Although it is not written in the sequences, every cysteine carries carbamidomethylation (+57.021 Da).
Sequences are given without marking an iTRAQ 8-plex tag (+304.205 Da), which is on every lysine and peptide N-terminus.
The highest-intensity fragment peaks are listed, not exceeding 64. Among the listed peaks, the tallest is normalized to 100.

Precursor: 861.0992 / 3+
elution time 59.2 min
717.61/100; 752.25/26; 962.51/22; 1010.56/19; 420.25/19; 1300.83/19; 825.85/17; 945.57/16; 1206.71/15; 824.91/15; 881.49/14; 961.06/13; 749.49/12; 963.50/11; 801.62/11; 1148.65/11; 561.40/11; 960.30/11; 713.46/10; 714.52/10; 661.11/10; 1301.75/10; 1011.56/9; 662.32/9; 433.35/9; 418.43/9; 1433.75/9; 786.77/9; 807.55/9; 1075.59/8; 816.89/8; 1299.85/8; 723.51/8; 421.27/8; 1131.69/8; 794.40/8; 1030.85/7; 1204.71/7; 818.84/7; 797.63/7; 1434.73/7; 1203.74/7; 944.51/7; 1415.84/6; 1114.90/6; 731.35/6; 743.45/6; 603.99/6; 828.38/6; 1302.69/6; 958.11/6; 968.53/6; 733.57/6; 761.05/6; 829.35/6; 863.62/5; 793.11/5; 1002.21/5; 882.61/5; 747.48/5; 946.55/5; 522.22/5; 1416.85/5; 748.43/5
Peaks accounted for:
433.35 → y4
561.40 → y6
749.49 → y8
962.51 → y10
1148.65 → y12
786.77 → y16^2
418.43 → b1
881.49 → b6
1206.71 → b9
661.11 → b10^2
1433.75 → b11
717.61 → b11^2
761.05 → b12^2
731.35 → y8-H2O
945.57 → y10-NH3
1415.84 → b11-H2O
801.62 → b13-H2O^2
1010.56 → b7 or y20^2
882.61 → b6 iso1
946.55 → y10-NH3 iso1
963.50 → y10 iso1
1416.85 → b11-H2O iso1
1434.73 → b11 iso1
Sequence: LSGDGM[Oxidation]EPVNISVVNSTGANGSR
ID confidence: 0.99
PTMs: oxidation on M6
Elemental formula: C98[13C]7H177N32[15N]O40S
Calculated mass: 2580.2756 Da
Share of listed intensity explained: 48%
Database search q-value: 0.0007
Source protein: Keratin, type II cytoskeletal 7 (Krt7, A6KCP5)
Location: 397-419
Precursor neutral mass: 2580.276 Da

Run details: The sample was taken from Rattus rattus. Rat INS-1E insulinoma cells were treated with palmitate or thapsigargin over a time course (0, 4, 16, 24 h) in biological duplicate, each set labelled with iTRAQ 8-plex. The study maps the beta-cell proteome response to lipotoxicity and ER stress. Digestion of the proteins employed trypsin. MS instrument: LTQ Orbitrap Velos | fragmentation: CID. Fragment tolerance: 0.5 m/z.